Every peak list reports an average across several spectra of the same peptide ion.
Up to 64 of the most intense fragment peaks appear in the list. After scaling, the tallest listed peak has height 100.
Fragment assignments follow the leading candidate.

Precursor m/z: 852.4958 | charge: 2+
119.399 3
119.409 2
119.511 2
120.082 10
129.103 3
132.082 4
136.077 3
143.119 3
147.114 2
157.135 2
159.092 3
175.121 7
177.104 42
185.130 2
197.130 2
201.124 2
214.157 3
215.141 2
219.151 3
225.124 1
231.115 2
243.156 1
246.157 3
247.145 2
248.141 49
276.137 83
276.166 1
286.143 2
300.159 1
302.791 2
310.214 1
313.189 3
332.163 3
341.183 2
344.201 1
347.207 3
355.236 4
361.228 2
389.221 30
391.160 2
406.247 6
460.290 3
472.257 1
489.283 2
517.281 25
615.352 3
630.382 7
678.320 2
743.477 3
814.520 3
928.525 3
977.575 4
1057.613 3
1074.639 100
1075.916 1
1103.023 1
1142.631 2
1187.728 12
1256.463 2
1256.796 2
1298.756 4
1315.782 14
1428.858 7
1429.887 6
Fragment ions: 175.121: y1; 276.166: y2; 347.207: y3; 460.290: y4; 743.477: y7; 814.520: y8; 977.575: y9; 1187.728: y11; 1315.782: y12; 276.137: b2; 389.221: b3; 517.281: b4; 1428.858: b13; 1298.756: y12-NH3; 177.104: a1; 248.141: a2; 361.228: a3; 489.283: a4; 157.135: int(AI-CO); 185.130: int(AI); 313.189: int(AIQ); 332.163: int(PYA); 355.236: int(IQI); 615.352: int(PYALGI); 120.082: F immonium; 136.077: Y immonium
Rank 1: [Carbamidomethyl]-FAIQIPYALGIIATR (secure)
Molecular formula: C81H130N20O20 | Share of listed intensity explained: 63% | Protein: Cytochrome bd-I ubiquinol oxidase subunit 1 (cydA, P0ABJ9) | Organism: Escherichia coli | Order taken from the database: F1-A2, I5-P6, L9-I11

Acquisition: The specimen is from Escherichia coli. Acquired with HCD fragmentation.